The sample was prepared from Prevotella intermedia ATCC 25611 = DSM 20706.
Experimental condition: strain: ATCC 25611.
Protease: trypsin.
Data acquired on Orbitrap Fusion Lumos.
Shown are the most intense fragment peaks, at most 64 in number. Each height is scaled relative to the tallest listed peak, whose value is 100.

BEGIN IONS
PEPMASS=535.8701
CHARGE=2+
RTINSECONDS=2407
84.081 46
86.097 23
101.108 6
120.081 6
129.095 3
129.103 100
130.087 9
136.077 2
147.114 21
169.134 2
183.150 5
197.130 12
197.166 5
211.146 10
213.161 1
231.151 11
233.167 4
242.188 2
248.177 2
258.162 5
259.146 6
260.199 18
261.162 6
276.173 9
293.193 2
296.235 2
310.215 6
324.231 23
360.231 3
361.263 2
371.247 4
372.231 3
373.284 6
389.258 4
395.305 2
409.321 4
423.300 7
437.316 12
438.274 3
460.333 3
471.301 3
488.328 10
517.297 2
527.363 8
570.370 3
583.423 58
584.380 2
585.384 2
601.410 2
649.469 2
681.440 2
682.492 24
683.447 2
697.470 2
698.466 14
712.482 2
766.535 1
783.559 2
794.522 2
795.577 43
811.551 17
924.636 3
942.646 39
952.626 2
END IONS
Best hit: KFIVPLIIK
Est. probability: 0.99
Precursor mass error: -0.6 ppm; Intensity explained: 92%; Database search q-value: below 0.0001; Precursor neutral mass: 1069.726 Da
Peaks accounted for: imm K-NH3 84.081, imm L/I 86.097, a1+ 101.108, imm F 120.081, y1-H2O+ 129.103, y1-NH3+ 130.087, y1+ 147.114, internal VP-CO 169.134, internal PL-CO 183.150, internal VP 197.130, internal PL 211.146, internal IV 213.161, internal FI-CO 233.167, y2-H2O+ 242.188, a2+ 248.177, b2-H2O+ 258.162, b2-NH3+ 259.146, y2+ 260.199, internal FI 261.162, b2+ 276.173, b5++ 293.193, internal IVP 310.215, internal PLI 324.231, internal FIV 360.231, a3+ 361.263, b3-H2O+ 371.247, b3-NH3+ 372.231, y3+ 373.284, b3+ 389.258, internal IVPL 423.300, internal PLII 437.316, a4+ 460.333, b4-NH3+ 471.301, b4+ 488.328, precursor-NH3++ 527.363, y5+ 583.423, b5+ 585.384, b6-NH3+ 681.440, y6+ 682.492, b6+ 698.466, a7+ 783.559, b7-NH3+ 794.522, y7+ 795.577, b7+ 811.551, b8+ 924.636, y8+ 942.646